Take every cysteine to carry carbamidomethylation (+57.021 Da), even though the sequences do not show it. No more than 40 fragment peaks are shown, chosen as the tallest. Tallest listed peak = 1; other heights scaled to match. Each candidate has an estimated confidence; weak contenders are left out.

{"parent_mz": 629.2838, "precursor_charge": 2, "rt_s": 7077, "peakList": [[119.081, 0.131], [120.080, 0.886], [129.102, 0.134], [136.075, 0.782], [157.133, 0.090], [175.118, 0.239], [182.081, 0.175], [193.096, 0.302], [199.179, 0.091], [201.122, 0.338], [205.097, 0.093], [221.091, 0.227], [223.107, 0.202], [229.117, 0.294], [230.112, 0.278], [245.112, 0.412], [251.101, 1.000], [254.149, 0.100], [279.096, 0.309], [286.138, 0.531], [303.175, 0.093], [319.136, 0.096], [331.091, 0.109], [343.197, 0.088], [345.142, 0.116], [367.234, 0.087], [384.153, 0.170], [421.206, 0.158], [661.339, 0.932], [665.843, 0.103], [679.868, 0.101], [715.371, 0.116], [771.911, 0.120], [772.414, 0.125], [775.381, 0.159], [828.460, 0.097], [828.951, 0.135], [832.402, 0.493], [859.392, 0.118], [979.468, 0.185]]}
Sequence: DYFGNPNFAGR (secure)
PTMs: none; Backbone bonds with an ion: 6 of 10; Observed mass: 1256.553 Da; Order not fixed by the main ion series: D1-Y2, P6-F8, A9-G10
Peak labels: 251.101 is a2, 661.339 is y6, 120.080 is immonium F, 136.075 is immonium Y, 832.402 is y8, 279.096 is b2, 175.118 is y1, 979.468 is y9, 775.381 is y7, 319.136 is int. FGN, 205.097 is int. FG, 303.175 is y3

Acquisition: Experimental condition: organism: cyanobacterial consortium (Candidatus Phormidium alkaliphilum with heterotrophic bacteria); material: cell pellet; treatment: 13C-bicarbonate (2% 13C); setting: stirred photobioreactor, 16:8 h light:dark. The digesting enzyme was trypsin. Spectra were acquired by HCD fragmentation; the instrument was Q Exactive.